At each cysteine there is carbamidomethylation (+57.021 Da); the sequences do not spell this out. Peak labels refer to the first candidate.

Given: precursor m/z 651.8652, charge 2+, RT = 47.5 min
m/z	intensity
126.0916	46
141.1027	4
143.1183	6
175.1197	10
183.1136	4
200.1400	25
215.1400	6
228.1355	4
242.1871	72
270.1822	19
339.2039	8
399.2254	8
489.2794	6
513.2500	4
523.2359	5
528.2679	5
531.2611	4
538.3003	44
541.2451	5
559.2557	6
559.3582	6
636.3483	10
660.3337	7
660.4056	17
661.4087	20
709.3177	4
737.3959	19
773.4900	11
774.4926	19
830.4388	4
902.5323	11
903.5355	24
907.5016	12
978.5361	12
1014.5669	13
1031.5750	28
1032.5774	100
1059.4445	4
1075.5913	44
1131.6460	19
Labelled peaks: 175.1197 = y1 +R, 489.2794 = y5, 636.3483 = y6 +F, 737.3959 = y7 +T, 907.5016 = y8 +K(+42.01), 978.5361 = y9 +A, 1075.5913 = y10 +P, 538.3003 = y10 2+, 228.1355 = b2 +NL, 200.1400 = a2, 339.2039 = internal-PAK(+42.01), 126.0916 = immonium K(ac)-NH3, 143.1183 = immonium K(ac)
Peptide matches:
1) NLPAK(+42.01)TFGASVR: confident, 99%
Modifications: acetylation on K5
Calculated mass: 1301.7092 Da
Error: +5.1 ppm
Bond coverage: 7 of 11
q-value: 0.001
Observed mass: 1301.716 Da
Specificity: one end was not made by the enzyme

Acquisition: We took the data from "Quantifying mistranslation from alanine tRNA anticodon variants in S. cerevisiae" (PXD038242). The sample originates from Saccharomyces cerevisiae. Experimental condition: material: cells; medium: medium lacking leucine and uracil. The enzyme used for digestion was trypsin. How were the spectra acquired? On Orbitrap Eclipse, using HCD.